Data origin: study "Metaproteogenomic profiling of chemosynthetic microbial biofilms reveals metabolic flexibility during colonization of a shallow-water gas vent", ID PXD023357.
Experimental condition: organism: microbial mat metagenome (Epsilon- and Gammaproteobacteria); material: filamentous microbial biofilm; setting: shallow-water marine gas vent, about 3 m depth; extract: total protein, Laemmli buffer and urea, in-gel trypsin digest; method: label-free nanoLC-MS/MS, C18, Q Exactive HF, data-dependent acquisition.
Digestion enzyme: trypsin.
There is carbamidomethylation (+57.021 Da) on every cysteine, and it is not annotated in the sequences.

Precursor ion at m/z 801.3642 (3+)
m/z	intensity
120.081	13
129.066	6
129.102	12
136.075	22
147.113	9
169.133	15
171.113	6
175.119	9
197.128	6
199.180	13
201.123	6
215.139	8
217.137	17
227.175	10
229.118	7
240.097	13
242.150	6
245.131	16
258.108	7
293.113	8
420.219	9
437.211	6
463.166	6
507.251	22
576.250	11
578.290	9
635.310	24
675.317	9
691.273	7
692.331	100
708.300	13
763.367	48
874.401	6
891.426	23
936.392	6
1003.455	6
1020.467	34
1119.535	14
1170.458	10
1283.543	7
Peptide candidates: {"LMYEGNPMSM[+15.9949]IVEQAGGASSTGR": "moderate, 80%", "LMYEGNPM[+15.9949]SMIVEQAGGASSTGR": "very weak, 20%"}
Labelled peaks (best match): 692.331 is y8; 763.367 is y9; 1020.467 is y11; 635.310 is y7; 891.426 is y10; 507.251 is y5; 136.075 is imm. Y; 217.137 is a2; 245.131 is b2; 1119.535 is y12; 708.300 is b6; 240.097 is internal EQ-H2O; 576.250 is b5-H2O; 1170.458 is b10; 578.290 is y6; 175.119 is y1; 420.219 is y4; 675.317 is internal PMSM[+15.9949]IV; 293.113 is internal YE; 258.108 is internal EQ; 229.118 is internal VE; 1283.543 is b11; 691.273 is b6-NH3; 874.401 is y10-NH3; 463.166 is internal PMSM[+15.9949]; 936.392 is b8; 437.211 is y10-H2O 2+; 201.123 is internal VE-CO; 129.066 is internal AG